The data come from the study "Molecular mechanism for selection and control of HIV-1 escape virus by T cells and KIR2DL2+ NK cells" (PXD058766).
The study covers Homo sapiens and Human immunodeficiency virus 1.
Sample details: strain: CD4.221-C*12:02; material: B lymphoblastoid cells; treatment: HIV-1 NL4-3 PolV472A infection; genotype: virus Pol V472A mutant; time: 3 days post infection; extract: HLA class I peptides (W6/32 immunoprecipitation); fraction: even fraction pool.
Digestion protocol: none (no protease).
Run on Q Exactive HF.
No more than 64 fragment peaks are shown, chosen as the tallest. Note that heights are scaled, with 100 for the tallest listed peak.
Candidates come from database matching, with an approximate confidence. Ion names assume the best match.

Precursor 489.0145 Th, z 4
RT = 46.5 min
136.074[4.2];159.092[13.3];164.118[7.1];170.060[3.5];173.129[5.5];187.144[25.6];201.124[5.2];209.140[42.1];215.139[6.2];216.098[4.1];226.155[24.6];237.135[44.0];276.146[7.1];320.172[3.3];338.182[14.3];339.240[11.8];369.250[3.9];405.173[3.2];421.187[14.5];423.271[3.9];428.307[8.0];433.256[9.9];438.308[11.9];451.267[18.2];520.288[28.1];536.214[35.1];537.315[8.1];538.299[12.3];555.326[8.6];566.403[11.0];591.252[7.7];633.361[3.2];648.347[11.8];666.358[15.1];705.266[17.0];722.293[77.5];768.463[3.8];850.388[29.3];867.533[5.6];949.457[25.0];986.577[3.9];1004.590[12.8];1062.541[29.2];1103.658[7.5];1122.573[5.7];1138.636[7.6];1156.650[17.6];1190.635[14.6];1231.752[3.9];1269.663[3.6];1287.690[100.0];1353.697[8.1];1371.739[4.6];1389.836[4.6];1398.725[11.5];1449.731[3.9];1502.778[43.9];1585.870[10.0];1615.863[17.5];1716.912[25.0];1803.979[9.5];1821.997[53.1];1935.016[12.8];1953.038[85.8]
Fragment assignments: y3 = 421.187 | y4 = 536.214 | y5 = 722.293 | y6 = 850.388 | y7 = 949.457 | y8 = 1062.541 | y9 = 1190.635 | y10 = 1287.690 | y12 = 1502.778 | y13 = 1615.863 | y14 = 1716.912 | b2 = 237.135 | b3 = 338.182 | b4 = 451.267 | b5 = 538.299 | b6 = 666.358 | b9 = 1004.590 | b10 = 1103.658 | b11 = 1231.752 | b15 = 1803.979 | y5-NH3 = 705.266 | y11-NH3 = 1398.725 | b3-H2O = 320.172 | b4-H2O = 433.256 | b5-H2O = 520.288 | b6-H2O = 648.347 | b9-H2O = 986.577 | a2 = 209.140 | a4 = 423.271 | precursor = 1953.038 | int VT-CO = 173.129 | int TL-CO = 187.144 | int VT = 201.124 | int TL = 215.139 | int SQ = 216.098 | int PK = 226.155 | int PKI = 339.240 | int PKIV = 438.308 | int PKIVK = 566.403 | imm. W = 159.092
Candidate peptides: {"HVTLSQPKIVKWDRDM": "almost certain"}
Mods: none | Monoisotopic mass: 1952.0302 Da | Explained intensity: 81% | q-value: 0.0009 | Taxon: Homo sapiens | Observed mass: 1952.029 Da | Residues whose order the peaks leave open: H1-V2, R14-D15